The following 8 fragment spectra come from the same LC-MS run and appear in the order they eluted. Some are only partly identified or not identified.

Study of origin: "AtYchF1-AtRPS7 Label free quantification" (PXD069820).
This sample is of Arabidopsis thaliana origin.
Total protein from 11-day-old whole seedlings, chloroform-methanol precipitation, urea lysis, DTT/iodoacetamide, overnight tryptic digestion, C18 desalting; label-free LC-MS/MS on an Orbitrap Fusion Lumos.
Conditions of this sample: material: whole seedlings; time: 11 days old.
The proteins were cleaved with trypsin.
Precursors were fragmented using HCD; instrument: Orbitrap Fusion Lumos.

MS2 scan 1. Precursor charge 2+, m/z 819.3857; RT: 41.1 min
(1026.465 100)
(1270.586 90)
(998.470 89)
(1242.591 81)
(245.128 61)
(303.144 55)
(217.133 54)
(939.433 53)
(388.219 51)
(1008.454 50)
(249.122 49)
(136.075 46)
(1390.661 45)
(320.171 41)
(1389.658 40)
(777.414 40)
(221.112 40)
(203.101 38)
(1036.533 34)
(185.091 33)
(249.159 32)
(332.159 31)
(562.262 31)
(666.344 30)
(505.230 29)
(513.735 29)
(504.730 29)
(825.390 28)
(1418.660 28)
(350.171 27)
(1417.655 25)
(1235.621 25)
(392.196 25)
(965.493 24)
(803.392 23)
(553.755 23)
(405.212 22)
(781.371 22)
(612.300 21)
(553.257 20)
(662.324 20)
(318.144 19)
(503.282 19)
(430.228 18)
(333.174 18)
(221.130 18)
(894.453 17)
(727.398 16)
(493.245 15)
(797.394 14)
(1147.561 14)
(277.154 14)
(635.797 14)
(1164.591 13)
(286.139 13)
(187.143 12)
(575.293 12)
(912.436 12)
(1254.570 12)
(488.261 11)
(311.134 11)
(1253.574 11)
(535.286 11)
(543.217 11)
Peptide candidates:
#1 YRPASSYNSPFFTT - confident
Matched peaks:
(1026.465 100) <b9>
(1270.586 90) <b11>
(998.470 89) <a9>
(1242.591 81) <a11>
(245.128 61) <int(PF)>
(303.144 55) <b2-NH3>
(217.133 54) <int(PF-CO)>
(939.433 53) <b8>
(388.219 51) <unknown>
(1008.454 50) <b9-H2O>
(249.122 49) <int(FT)>
(136.075 46) <Y immonium>
(1390.661 45) <a12 13C>
(320.171 41) <b2>
(1389.658 40) <a12>
(777.414 40) <unknown>
(221.112 40) <y2>
(203.101 38) <y2-H2O>
(1036.533 34) <unknown>
(185.091 33) <int(SP)>
(249.159 32) <unknown>
(332.159 31) <int(SPF)>
(562.262 31) <b10^2>
(666.344 30) <unknown>
(505.230 29) <b9-H2O^2 13C>
(513.735 29) <b9^2>
(504.730 29) <b9-H2O^2>
(825.390 28) <b7>
(1418.660 28) <b12 13C>
(350.171 27) <y3-H2O>
(1417.655 25) <b12>
(1235.621 25) <unknown>
(392.196 25) <int(PFF)>
(965.493 24) <unknown>
(803.392 23) <unknown>
(553.755 23) <b10-H2O^2 13C>
(405.212 22) <unknown>
(781.371 22) <unknown>
(612.300 21) <y5>
(553.257 20) <b10-H2O^2>
(662.324 20) <b6>
(318.144 19) <unknown>
(503.282 19) <unknown>
(430.228 18) <unknown>
(333.174 18) <unknown>
(221.130 18) <int(FT-CO)>
(894.453 17) <unknown>
(727.398 16) <unknown>
(493.245 15) <int(PFFT)>
(797.394 14) <a7>
(1147.561 14) <unknown>
(277.154 14) <unknown>
(635.797 14) <b11^2>
(1164.591 13) <unknown>
(286.139 13) <unknown>
(187.143 12) <unknown>
(575.293 12) <b5>
(912.436 12) <unknown>
(1254.570 12) <unknown>
(488.261 11) <b4>
(311.134 11) <unknown>
(1253.574 11) <unknown>
(535.286 11) <unknown>
(543.217 11) <unknown>

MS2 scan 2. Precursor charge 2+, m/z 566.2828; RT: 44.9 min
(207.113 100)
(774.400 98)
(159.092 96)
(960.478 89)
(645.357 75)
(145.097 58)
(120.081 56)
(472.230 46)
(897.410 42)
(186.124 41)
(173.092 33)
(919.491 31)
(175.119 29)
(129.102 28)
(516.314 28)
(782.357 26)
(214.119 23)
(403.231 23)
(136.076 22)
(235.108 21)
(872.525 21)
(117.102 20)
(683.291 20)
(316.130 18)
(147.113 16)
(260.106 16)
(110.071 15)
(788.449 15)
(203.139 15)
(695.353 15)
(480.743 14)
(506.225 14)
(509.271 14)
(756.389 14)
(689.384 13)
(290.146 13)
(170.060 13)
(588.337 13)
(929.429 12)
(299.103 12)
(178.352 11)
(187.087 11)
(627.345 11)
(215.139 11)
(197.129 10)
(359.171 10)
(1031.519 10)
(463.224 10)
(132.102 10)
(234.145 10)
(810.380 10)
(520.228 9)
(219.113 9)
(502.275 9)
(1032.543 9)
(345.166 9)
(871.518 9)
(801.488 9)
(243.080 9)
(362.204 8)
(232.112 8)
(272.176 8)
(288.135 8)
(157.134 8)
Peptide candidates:
#1 HNGPNYVFAL - leaning
Matched peaks:
(207.113 100) <unknown>
(774.400 98) <unknown>
(159.092 96) <unknown>
(960.478 89) <unknown>
(645.357 75) <unknown>
(145.097 58) <unknown>
(120.081 56) <F immonium>
(472.230 46) <unknown>
(897.410 42) <unknown>
(186.124 41) <unknown>
(173.092 33) <unknown>
(919.491 31) <unknown>
(175.119 29) <unknown>
(129.102 28) <unknown>
(516.314 28) <unknown>
(782.357 26) <b7>
(214.119 23) <unknown>
(403.231 23) <unknown>
(136.076 22) <Y immonium>
(235.108 21) <unknown>
(872.525 21) <unknown>
(117.102 20) <unknown>
(683.291 20) <b6>
(316.130 18) <unknown>
(147.113 16) <unknown>
(260.106 16) <unknown>
(110.071 15) <H immonium>
(788.449 15) <unknown>
(203.139 15) <y2>
(695.353 15) <unknown>
(480.743 14) <unknown>
(506.225 14) <unknown>
(509.271 14) <unknown>
(756.389 14) <unknown>
(689.384 13) <unknown>
(290.146 13) <unknown>
(170.060 13) <unknown>
(588.337 13) <unknown>
(929.429 12) <b8>
(299.103 12) <unknown>
(178.352 11) <unknown>
(187.087 11) <unknown>
(627.345 11) <unknown>
(215.139 11) <unknown>
(197.129 10) <unknown>
(359.171 10) <unknown>
(1031.519 10) <unknown>
(463.224 10) <unknown>
(132.102 10) <y1>
(234.145 10) <unknown>
(810.380 10) <unknown>
(520.228 9) <b5>
(219.113 9) <unknown>
(502.275 9) <unknown>
(1032.543 9) <unknown>
(345.166 9) <unknown>
(871.518 9) <unknown>
(801.488 9) <unknown>
(243.080 9) <unknown>
(362.204 8) <unknown>
(232.112 8) <unknown>
(272.176 8) <unknown>
(288.135 8) <unknown>
(157.134 8) <unknown>

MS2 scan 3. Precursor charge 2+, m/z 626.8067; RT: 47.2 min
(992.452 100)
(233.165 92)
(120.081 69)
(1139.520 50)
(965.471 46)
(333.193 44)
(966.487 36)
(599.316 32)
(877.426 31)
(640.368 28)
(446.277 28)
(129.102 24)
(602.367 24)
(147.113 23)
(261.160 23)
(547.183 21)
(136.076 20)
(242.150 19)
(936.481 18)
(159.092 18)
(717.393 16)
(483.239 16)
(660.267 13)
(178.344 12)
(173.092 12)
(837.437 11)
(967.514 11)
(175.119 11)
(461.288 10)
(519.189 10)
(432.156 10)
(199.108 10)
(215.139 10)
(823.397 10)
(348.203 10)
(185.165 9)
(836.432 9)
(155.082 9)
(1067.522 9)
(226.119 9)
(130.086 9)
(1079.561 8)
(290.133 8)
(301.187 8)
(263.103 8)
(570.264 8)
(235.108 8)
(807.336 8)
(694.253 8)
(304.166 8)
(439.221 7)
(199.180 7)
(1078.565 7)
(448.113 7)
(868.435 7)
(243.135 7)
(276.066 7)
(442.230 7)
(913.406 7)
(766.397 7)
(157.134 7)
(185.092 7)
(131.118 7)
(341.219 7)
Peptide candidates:
#1 IFDC(cam)DGVIWK - leaning
#2 LFDC(cam)DGVIWK - doubtful
Matched peaks (best match):
(992.452 100) <y8>
(233.165 92) <a2>
(120.081 69) <F immonium>
(1139.520 50) <y9>
(965.471 46) <unknown>
(333.193 44) <y2>
(966.487 36) <unknown>
(599.316 32) <unknown>
(877.426 31) <y7>
(640.368 28) <unknown>
(446.277 28) <y3>
(129.102 24) <y1-H2O>
(602.367 24) <y5>
(147.113 23) <y1>
(261.160 23) <b2>
(547.183 21) <unknown>
(136.076 20) <unknown>
(242.150 19) <unknown>
(936.481 18) <unknown>
(159.092 18) <W immonium>
(717.393 16) <y6>
(483.239 16) <unknown>
(660.267 13) <unknown>
(178.344 12) <unknown>
(173.092 12) <unknown>
(837.437 11) <unknown>
(967.514 11) <unknown>
(175.119 11) <unknown>
(461.288 10) <unknown>
(519.189 10) <unknown>
(432.156 10) <int(C(cam)DGV)>
(199.108 10) <unknown>
(215.139 10) <unknown>
(823.397 10) <unknown>
(348.203 10) <unknown>
(185.165 9) <unknown>
(836.432 9) <unknown>
(155.082 9) <unknown>
(1067.522 9) <unknown>
(226.119 9) <unknown>
(130.086 9) <y1-NH3>
(1079.561 8) <unknown>
(290.133 8) <unknown>
(301.187 8) <unknown>
(263.103 8) <int(FD)>
(570.264 8) <y9^2>
(235.108 8) <int(FD-CO)>
(807.336 8) <b7>
(694.253 8) <unknown>
(304.166 8) <unknown>
(439.221 7) <y7^2>
(199.180 7) <unknown>
(1078.565 7) <unknown>
(448.113 7) <int(DC(cam)DG)>
(868.435 7) <unknown>
(243.135 7) <unknown>
(276.066 7) <int(DC(cam))>
(442.230 7) <unknown>
(913.406 7) <unknown>
(766.397 7) <unknown>
(157.134 7) <unknown>
(185.092 7) <unknown>
(131.118 7) <unknown>
(341.219 7) <unknown>

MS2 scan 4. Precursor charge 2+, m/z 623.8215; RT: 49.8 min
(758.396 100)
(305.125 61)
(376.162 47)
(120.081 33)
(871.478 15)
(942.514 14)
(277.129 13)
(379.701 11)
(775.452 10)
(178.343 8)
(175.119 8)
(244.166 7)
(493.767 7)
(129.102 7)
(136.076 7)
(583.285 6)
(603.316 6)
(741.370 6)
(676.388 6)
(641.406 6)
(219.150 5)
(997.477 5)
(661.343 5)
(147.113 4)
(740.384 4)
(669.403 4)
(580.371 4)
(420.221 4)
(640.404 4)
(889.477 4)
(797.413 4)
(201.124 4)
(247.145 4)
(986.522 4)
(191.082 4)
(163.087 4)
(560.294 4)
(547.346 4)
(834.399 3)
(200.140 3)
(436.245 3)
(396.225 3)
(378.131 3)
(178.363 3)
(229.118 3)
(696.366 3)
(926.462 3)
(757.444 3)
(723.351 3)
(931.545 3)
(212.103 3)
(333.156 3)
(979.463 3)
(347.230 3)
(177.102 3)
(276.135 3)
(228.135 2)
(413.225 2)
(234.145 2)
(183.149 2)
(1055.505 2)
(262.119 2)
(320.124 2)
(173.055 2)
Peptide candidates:
#1 (carb)-GGFALPTFTHR - fairly confident
Matched peaks:
(758.396 100) <y6>
(305.125 61) <b3>
(376.162 47) <b4>
(120.081 33) <F immonium>
(871.478 15) <y7>
(942.514 14) <y8>
(277.129 13) <a3>
(379.701 11) <y6^2>
(775.452 10) <unknown>
(178.343 8) <unknown>
(175.119 8) <y1>
(244.166 7) <unknown>
(493.767 7) <unknown>
(129.102 7) <unknown>
(136.076 7) <unknown>
(583.285 6) <unknown>
(603.316 6) <unknown>
(741.370 6) <y6-NH3>
(676.388 6) <unknown>
(641.406 6) <unknown>
(219.150 5) <unknown>
(997.477 5) <unknown>
(661.343 5) <y5>
(147.113 4) <unknown>
(740.384 4) <y6-H2O>
(669.403 4) <unknown>
(580.371 4) <unknown>
(420.221 4) <unknown>
(640.404 4) <unknown>
(889.477 4) <unknown>
(797.413 4) <unknown>
(201.124 4) <unknown>
(247.145 4) <unknown>
(986.522 4) <unknown>
(191.082 4) <unknown>
(163.087 4) <unknown>
(560.294 4) <y4>
(547.346 4) <unknown>
(834.399 3) <unknown>
(200.140 3) <unknown>
(436.245 3) <y7^2>
(396.225 3) <unknown>
(378.131 3) <unknown>
(178.363 3) <unknown>
(229.118 3) <unknown>
(696.366 3) <unknown>
(926.462 3) <unknown>
(757.444 3) <unknown>
(723.351 3) <unknown>
(931.545 3) <unknown>
(212.103 3) <unknown>
(333.156 3) <unknown>
(979.463 3) <unknown>
(347.230 3) <unknown>
(177.102 3) <unknown>
(276.135 3) <int(GFA)>
(228.135 2) <unknown>
(413.225 2) <y3>
(234.145 2) <unknown>
(183.149 2) <unknown>
(1055.505 2) <unknown>
(262.119 2) <unknown>
(320.124 2) <unknown>
(173.055 2) <unknown>

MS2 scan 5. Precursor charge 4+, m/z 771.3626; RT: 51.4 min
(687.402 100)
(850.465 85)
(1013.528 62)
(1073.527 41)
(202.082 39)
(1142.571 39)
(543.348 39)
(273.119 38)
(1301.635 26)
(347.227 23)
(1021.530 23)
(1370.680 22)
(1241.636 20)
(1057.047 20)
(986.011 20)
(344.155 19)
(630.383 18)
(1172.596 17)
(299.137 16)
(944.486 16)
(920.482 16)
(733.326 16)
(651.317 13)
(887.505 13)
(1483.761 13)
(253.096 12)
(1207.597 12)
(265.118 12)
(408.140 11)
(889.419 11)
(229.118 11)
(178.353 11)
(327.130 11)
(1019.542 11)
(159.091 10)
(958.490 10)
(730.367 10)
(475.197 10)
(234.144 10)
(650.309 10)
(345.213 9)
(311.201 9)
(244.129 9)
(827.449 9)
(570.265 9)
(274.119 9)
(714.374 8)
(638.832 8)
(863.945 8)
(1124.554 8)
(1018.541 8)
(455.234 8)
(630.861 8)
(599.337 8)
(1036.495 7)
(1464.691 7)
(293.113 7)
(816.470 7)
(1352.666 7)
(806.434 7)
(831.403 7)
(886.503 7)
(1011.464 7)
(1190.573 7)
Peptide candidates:
#1 ATMEDAHAAILDLDDKTSFFGVYDGHGGK selected as M+1 - fairly confident
Matched peaks:
(687.402 100) <unknown>
(850.465 85) <unknown>
(1013.528 62) <unknown>
(1073.527 41) <unknown>
(202.082 39) <unknown>
(1142.571 39) <unknown>
(543.348 39) <unknown>
(273.119 38) <unknown>
(1301.635 26) <unknown>
(347.227 23) <unknown>
(1021.530 23) <unknown>
(1370.680 22) <unknown>
(1241.636 20) <unknown>
(1057.047 20) <unknown>
(986.011 20) <unknown>
(344.155 19) <unknown>
(630.383 18) <unknown>
(1172.596 17) <unknown>
(299.137 16) <unknown>
(944.486 16) <unknown>
(920.482 16) <unknown>
(733.326 16) <y7>
(651.317 13) <unknown>
(887.505 13) <unknown>
(1483.761 13) <unknown>
(253.096 12) <unknown>
(1207.597 12) <unknown>
(265.118 12) <unknown>
(408.140 11) <unknown>
(889.419 11) <y9>
(229.118 11) <unknown>
(178.353 11) <unknown>
(327.130 11) <unknown>
(1019.542 11) <unknown>
(159.091 10) <unknown>
(958.490 10) <unknown>
(730.367 10) <unknown>
(475.197 10) <unknown>
(234.144 10) <unknown>
(650.309 10) <unknown>
(345.213 9) <unknown>
(311.201 9) <unknown>
(244.129 9) <y3-NH3>
(827.449 9) <unknown>
(570.265 9) <y6>
(274.119 9) <unknown>
(714.374 8) <unknown>
(638.832 8) <unknown>
(863.945 8) <unknown>
(1124.554 8) <b11>
(1018.541 8) <unknown>
(455.234 8) <y5>
(630.861 8) <unknown>
(599.337 8) <unknown>
(1036.495 7) <y10>
(1464.691 7) <unknown>
(293.113 7) <unknown>
(816.470 7) <unknown>
(1352.666 7) <b13>
(806.434 7) <unknown>
(831.403 7) <unknown>
(886.503 7) <unknown>
(1011.464 7) <b10>
(1190.573 7) <unknown>

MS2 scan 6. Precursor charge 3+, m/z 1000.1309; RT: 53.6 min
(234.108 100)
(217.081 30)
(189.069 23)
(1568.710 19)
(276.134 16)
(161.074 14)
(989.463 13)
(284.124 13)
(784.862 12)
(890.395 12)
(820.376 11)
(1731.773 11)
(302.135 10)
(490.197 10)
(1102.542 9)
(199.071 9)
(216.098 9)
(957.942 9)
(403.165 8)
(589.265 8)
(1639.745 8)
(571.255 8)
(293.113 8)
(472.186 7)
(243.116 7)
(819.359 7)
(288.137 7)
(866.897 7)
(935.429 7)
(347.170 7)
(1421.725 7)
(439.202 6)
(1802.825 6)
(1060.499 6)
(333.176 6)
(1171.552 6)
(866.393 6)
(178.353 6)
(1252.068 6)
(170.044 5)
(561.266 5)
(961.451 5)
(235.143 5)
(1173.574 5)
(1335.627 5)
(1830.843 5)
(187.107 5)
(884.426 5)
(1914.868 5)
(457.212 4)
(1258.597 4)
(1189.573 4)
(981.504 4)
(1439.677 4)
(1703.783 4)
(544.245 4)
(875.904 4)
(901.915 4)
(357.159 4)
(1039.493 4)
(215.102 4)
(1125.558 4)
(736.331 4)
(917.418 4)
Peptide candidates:
#1 GMVDSVFQAPMGTGTHHAVLSSYEYVSQ - fairly confident
Matched peaks:
(234.108 100) <y2>
(217.081 30) <y2-NH3>
(189.069 23) <b2>
(1568.710 19) <unknown>
(276.134 16) <int(FQ)>
(161.074 14) <a2>
(989.463 13) <unknown>
(284.124 13) <int(VDS-H2O)>
(784.862 12) <unknown>
(890.395 12) <unknown>
(820.376 11) <unknown>
(1731.773 11) <unknown>
(302.135 10) <int(VDS)>
(490.197 10) <b5>
(1102.542 9) <unknown>
(199.071 9) <unknown>
(216.098 9) <y2-H2O>
(957.942 9) <unknown>
(403.165 8) <b4>
(589.265 8) <b6>
(1639.745 8) <unknown>
(571.255 8) <b6-H2O>
(293.113 8) <int(YE)>
(472.186 7) <b5-H2O>
(243.116 7) <unknown>
(819.359 7) <unknown>
(288.137 7) <b3>
(866.897 7) <unknown>
(935.429 7) <b9>
(347.170 7) <int(FQA)>
(1421.725 7) <unknown>
(439.202 6) <unknown>
(1802.825 6) <unknown>
(1060.499 6) <unknown>
(333.176 6) <y3>
(1171.552 6) <unknown>
(866.393 6) <unknown>
(178.353 6) <unknown>
(1252.068 6) <b24^2>
(170.044 5) <unknown>
(561.266 5) <a6>
(961.451 5) <unknown>
(235.143 5) <unknown>
(1173.574 5) <unknown>
(1335.627 5) <unknown>
(1830.843 5) <unknown>
(187.107 5) <int(SV)>
(884.426 5) <unknown>
(1914.868 5) <unknown>
(457.212 4) <unknown>
(1258.597 4) <unknown>
(1189.573 4) <unknown>
(981.504 4) <unknown>
(1439.677 4) <unknown>
(1703.783 4) <unknown>
(544.245 4) <unknown>
(875.904 4) <unknown>
(901.915 4) <unknown>
(357.159 4) <int(APMG)>
(1039.493 4) <unknown>
(215.102 4) <int(VD)>
(1125.558 4) <unknown>
(736.331 4) <b7>
(917.418 4) <b9-H2O>

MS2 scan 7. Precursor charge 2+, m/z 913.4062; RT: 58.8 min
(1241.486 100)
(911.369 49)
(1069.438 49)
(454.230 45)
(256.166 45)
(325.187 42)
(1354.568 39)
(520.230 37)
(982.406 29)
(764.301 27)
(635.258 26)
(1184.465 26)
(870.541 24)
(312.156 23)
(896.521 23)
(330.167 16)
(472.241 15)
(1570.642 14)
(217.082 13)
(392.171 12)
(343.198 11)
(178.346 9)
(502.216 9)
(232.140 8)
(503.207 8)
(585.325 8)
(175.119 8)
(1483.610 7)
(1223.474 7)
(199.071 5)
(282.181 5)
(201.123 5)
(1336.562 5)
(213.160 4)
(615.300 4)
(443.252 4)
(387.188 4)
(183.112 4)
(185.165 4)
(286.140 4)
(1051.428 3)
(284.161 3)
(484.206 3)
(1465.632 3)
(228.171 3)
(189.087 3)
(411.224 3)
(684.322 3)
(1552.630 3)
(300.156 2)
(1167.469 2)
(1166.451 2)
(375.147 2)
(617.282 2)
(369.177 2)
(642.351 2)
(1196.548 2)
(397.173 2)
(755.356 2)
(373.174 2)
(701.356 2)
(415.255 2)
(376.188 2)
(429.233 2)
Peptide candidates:
#1 (carb)-VISELGDSAFEDQC(cam)GR - fairly confident
Matched peaks:
(1241.486 100) <y11>
(911.369 49) <y7>
(1069.438 49) <y9>
(454.230 45) <b4-H2O>
(256.166 45) <b2>
(325.187 42) <b3-H2O>
(1354.568 39) <y12>
(520.230 37) <y4>
(982.406 29) <y8>
(764.301 27) <y6>
(635.258 26) <y5>
(1184.465 26) <y10>
(870.541 24) <unknown>
(312.156 23) <int(ISE-H2O)>
(896.521 23) <unknown>
(330.167 16) <int(ISE)>
(472.241 15) <b4>
(1570.642 14) <y14>
(217.082 13) <int(SE)>
(392.171 12) <y3>
(343.198 11) <b3>
(178.346 9) <unknown>
(502.216 9) <y4-H2O>
(232.140 8) <y2>
(503.207 8) <y4-NH3>
(585.325 8) <b5>
(175.119 8) <y1>
(1483.610 7) <y13>
(1223.474 7) <y11-H2O>
(199.071 5) <int(SE-H2O)>
(282.181 5) <unknown>
(201.123 5) <int(IS)>
(1336.562 5) <y12-H2O>
(213.160 4) <unknown>
(615.300 4) <unknown>
(443.252 4) <int(ISEL)>
(387.188 4) <int(SELG)>
(183.112 4) <int(IS-H2O)>
(185.165 4) <unknown>
(286.140 4) <int(LGD)>
(1051.428 3) <y9-H2O>
(284.161 3) <unknown>
(484.206 3) <unknown>
(1465.632 3) <unknown>
(228.171 3) <a2>
(189.087 3) <int(SE-CO)>
(411.224 3) <unknown>
(684.322 3) <unknown>
(1552.630 3) <y14-H2O>
(300.156 2) <int(ELG)>
(1167.469 2) <unknown>
(1166.451 2) <y10-H2O>
(375.147 2) <y3-NH3>
(617.282 2) <unknown>
(369.177 2) <unknown>
(642.351 2) <b6>
(1196.548 2) <unknown>
(397.173 2) <unknown>
(755.356 2) <unknown>
(373.174 2) <int(LGDS)>
(701.356 2) <unknown>
(415.255 2) <unknown>
(376.188 2) <unknown>
(429.233 2) <unknown>

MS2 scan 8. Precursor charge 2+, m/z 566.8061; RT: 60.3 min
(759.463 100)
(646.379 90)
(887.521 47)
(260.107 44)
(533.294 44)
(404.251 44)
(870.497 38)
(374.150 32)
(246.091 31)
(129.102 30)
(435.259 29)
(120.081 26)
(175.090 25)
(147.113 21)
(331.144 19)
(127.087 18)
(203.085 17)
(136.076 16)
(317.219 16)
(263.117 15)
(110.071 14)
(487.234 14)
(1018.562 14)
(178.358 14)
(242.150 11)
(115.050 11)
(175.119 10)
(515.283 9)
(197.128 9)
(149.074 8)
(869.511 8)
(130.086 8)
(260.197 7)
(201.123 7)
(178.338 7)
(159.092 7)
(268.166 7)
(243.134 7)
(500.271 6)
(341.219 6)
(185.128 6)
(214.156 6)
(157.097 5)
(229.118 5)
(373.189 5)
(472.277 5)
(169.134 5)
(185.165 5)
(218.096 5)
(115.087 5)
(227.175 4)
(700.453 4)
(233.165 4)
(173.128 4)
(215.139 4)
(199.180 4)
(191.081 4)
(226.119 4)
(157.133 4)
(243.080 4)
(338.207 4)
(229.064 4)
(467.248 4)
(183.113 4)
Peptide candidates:
#1 (carb)-AMQLLESGLK - fairly confident
Matched peaks:
(759.463 100) <y7>
(646.379 90) <y6>
(887.521 47) <y8>
(260.107 44) <int(MQ)>
(533.294 44) <y5>
(404.251 44) <y4>
(870.497 38) <y8-NH3>
(374.150 32) <b3>
(246.091 31) <b2>
(129.102 30) <y1-H2O>
(435.259 29) <y8-H2O^2>
(120.081 26) <unknown>
(175.090 25) <unknown>
(147.113 21) <y1>
(331.144 19) <unknown>
(127.087 18) <unknown>
(203.085 17) <unknown>
(136.076 16) <unknown>
(317.219 16) <y3>
(263.117 15) <unknown>
(110.071 14) <unknown>
(487.234 14) <b4>
(1018.562 14) <y9>
(178.358 14) <unknown>
(242.150 11) <int(QL)>
(115.050 11) <b1>
(175.119 10) <unknown>
(515.283 9) <y5-H2O>
(197.128 9) <unknown>
(149.074 8) <unknown>
(869.511 8) <y8-H2O>
(130.086 8) <y1-NH3>
(260.197 7) <y2>
(201.123 7) <unknown>
(178.338 7) <unknown>
(159.092 7) <unknown>
(268.166 7) <unknown>
(243.134 7) <int(LE)>
(500.271 6) <unknown>
(341.219 6) <unknown>
(185.128 6) <unknown>
(214.156 6) <int(QL-CO)>
(157.097 5) <unknown>
(229.118 5) <unknown>
(373.189 5) <int(MQL)>
(472.277 5) <unknown>
(169.134 5) <unknown>
(185.165 5) <unknown>
(218.096 5) <a2>
(115.087 5) <unknown>
(227.175 4) <int(LL)>
(700.453 4) <unknown>
(233.165 4) <unknown>
(173.128 4) <unknown>
(215.139 4) <int(LE-CO)>
(199.180 4) <int(LL-CO)>
(191.081 4) <unknown>
(226.119 4) <unknown>
(157.133 4) <unknown>
(243.080 4) <unknown>
(338.207 4) <unknown>
(229.064 4) <unknown>
(467.248 4) <unknown>
(183.113 4) <unknown>